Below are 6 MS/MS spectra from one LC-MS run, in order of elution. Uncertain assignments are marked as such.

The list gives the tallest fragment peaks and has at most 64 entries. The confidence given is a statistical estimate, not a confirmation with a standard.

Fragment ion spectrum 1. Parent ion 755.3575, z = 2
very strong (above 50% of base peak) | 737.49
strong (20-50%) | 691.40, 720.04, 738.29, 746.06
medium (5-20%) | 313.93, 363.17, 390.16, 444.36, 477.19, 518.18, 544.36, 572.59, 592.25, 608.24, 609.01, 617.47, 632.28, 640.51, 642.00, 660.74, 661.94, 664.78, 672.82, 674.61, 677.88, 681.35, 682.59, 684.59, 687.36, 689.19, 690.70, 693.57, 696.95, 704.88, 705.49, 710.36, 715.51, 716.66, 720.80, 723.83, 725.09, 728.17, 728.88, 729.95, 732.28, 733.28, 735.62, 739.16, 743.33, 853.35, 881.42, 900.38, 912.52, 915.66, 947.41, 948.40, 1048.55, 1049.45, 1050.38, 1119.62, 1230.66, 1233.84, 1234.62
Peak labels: no ion series assigned
Sequence: none found

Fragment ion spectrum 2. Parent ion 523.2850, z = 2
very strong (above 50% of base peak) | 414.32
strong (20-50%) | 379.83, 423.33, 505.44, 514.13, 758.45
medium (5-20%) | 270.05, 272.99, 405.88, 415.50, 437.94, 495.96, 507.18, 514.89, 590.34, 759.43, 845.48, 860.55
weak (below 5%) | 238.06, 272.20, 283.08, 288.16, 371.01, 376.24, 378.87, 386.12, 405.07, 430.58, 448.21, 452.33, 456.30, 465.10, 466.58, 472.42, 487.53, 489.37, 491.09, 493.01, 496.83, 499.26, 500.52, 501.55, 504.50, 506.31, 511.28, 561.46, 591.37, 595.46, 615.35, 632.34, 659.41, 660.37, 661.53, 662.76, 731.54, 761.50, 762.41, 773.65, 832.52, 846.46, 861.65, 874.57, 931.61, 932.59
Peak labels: no ion series assigned
Sequence: no confident match

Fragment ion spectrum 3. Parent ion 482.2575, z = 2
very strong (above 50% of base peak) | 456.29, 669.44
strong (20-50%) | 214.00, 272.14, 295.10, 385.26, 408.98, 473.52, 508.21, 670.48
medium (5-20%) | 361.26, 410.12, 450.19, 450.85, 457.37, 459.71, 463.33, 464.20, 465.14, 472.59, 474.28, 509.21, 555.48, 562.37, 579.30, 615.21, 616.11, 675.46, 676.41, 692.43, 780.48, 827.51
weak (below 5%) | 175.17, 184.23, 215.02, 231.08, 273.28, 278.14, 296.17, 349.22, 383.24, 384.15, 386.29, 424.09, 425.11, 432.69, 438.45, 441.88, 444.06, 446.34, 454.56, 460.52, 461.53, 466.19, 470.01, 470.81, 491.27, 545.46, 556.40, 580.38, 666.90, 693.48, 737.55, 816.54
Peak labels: 175.17 -> y1 +R | 272.14 -> y2 +P | 385.26 -> y3 +I | 669.44 -> y6 +VGQ | 816.54 -> y7 +F | 408.98 -> y7^2 | 295.10 -> b2 +M(ox)F | 579.30 -> b5 +VGQ | 692.43 -> b6 +I | 473.52 -> prec-H2O^2 | 386.29 -> y3+i | 580.38 -> b5+i | 670.48 -> y6+i | 693.48 -> b6+i
Sequence: M(ox)FVGQIPR
Match confidence: 0.80
Other candidates: -

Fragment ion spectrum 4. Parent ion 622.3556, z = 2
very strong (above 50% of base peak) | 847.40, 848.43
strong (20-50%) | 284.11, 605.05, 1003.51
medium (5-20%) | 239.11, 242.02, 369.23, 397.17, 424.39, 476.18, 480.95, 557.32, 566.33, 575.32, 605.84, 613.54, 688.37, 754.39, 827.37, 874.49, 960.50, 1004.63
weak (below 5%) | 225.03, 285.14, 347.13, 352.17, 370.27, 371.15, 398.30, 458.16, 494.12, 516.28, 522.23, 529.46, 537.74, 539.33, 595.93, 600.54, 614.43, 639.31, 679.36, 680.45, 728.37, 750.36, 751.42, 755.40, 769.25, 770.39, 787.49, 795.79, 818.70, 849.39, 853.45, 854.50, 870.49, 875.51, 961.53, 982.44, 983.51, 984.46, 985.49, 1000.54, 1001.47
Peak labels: no ion series assigned
Sequence: no reliable match

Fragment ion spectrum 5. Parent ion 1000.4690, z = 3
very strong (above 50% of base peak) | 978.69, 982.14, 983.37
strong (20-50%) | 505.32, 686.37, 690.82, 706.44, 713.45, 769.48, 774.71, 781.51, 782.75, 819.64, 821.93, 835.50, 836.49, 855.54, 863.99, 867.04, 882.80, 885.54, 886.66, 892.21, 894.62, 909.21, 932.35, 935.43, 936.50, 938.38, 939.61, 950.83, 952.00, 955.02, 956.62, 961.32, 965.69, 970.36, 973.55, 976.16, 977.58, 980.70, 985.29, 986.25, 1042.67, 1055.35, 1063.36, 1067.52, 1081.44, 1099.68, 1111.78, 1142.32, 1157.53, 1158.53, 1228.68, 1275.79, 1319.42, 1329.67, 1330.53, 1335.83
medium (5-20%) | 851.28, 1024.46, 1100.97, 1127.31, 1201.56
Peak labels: no ion series assigned
Sequence: not identified

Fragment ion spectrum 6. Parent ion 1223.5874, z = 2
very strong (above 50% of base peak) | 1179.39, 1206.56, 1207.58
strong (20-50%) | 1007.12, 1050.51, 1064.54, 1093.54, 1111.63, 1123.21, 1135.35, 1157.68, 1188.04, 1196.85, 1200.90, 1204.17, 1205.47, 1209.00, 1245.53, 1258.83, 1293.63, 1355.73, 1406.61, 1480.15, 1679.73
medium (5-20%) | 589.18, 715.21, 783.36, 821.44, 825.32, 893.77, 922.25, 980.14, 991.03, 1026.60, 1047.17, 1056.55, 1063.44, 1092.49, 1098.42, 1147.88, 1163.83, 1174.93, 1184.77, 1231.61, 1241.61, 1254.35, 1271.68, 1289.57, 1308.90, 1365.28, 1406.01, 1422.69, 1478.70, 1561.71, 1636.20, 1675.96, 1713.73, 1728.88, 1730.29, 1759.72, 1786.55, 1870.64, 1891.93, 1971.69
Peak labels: no ion series assigned
Sequence: no reliable match

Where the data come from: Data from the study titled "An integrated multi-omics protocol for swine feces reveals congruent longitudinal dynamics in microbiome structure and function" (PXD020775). Species: Sus scrofa domesticus. Cryogenic homogenization of feces; TRIzol protein extraction; SDS-PAGE, lane cut into 10 slices, in-gel trypsin digestion; nanoLC C18 100 min gradient on LTQ Orbitrap Velos, data-dependent top-20 CID in ion trap. Recorded for this sample: strain: German landrace; material: feces; health: healthy; time: day 30; extract: TRIzol protein extract, in-gel tryptic digest; fraction: gel slice 02. Peptides were produced with trypsin as the protease. Acquired on LTQ Orbitrap Velos with CID. Fragment masses are of low resolution, good to about 0.5 m/z.